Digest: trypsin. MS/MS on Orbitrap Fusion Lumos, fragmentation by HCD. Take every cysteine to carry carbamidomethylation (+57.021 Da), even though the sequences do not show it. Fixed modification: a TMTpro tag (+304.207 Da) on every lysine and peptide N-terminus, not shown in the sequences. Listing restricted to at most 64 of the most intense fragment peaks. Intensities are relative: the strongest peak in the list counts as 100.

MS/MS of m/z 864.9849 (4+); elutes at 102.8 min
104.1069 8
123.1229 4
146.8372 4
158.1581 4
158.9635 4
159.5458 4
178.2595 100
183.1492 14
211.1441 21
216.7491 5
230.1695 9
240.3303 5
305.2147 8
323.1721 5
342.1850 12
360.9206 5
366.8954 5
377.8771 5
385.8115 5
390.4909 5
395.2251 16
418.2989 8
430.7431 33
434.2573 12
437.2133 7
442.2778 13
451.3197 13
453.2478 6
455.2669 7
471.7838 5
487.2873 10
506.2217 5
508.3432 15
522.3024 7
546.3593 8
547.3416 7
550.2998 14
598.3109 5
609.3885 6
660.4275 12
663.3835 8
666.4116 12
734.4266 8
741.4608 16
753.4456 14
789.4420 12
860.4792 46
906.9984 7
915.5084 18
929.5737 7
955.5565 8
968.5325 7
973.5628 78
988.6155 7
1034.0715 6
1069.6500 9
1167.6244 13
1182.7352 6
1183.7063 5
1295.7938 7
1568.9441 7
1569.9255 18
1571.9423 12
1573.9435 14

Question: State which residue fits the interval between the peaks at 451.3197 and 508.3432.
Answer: Gap of 57.0235 observed, consistent with residue mass 57.0215 for glycine (G).

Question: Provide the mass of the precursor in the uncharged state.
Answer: First m/z − 1.00728, then × 4: 3455.910 Da.

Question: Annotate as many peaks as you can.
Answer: 451.32 = y1, 508.34 = y2, 609.39 = y3, 666.41 = y4, 753.45 = y5, 968.53 = y7, 1167.62 = y9, 915.51 = y15 2+, 418.30 = b1, 546.36 = b2, 789.44 = b4, 860.48 = b5, 973.56 = b6, 1183.71 = b8, 907.00 = y15-NH3 2+, 955.56 = b6-H2O, 323.17 = int. PPQ, 342.19 = int. PLM, 437.21 = int. PPQN, 453.25 = int. PQNL, 455.27 = int. LPLM, 550.30 = int. PPQNL, 663.38 = int. PPQNLI, 305.21 = tag ion

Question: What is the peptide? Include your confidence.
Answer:
#1 IQENALPLMLAEPPQNLIAQSQSGTGK, confident, 99%

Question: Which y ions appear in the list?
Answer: y1, y2, y3, y4, y5, y7, y9 and y15.